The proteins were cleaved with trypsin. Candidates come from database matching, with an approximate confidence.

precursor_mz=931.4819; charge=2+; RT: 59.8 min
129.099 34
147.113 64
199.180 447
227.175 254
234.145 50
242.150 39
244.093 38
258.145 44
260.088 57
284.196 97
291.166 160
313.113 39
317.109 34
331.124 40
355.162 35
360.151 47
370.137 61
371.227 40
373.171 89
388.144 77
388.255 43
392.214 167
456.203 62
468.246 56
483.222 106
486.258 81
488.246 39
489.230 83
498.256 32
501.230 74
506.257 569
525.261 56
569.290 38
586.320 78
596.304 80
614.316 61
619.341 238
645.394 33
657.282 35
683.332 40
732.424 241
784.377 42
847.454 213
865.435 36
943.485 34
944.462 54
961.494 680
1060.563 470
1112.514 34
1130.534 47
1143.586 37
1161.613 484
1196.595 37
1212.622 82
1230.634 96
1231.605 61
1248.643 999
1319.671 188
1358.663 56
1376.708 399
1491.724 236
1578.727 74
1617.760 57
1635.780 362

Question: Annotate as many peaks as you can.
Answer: y1 +K at 147.113; y2 +S at 234.145; y3 +G at 291.166; y4 +T at 392.214; y5 +N at 506.257; y6 +I at 619.341; y7 +L at 732.424; y8 +D at 847.454; y9 +N at 961.494; y10 +V at 1060.563; y11 +T at 1161.613; y12 +S at 1248.643; y13 +A at 1319.671; y14 +G at 1376.708; y15 +D at 1491.724; y17 +GS at 1635.780; b2 +LL at 227.175; b3 +G at 284.196; b4 +S at 371.227; b5 +D at 486.258; b7 +GA at 614.316; b12 at 1130.534; y5-H2O at 488.246; y5-NH3 at 489.230; y9-H2O at 943.485; y9-NH3 at 944.462; y12-H2O at 1230.634; y12-NH3 at 1231.605; y17-H2O at 1617.760; b5-H2O at 468.246; b6-H2O at 525.261; b7-H2O at 596.304; b8-H2O at 683.332; b9-H2O at 784.377; b12-H2O at 1112.514; a2 at 199.180; a7 at 586.320; internal DGA at 244.093; internal LGS at 258.145; internal GSD at 260.088; internal GSDG at 317.109; internal SDGA at 331.124; internal NTGS at 360.151; internal LGSD at 373.171

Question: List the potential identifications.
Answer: LLGSDGASTVNDLINTGSK
Reliability: 0.99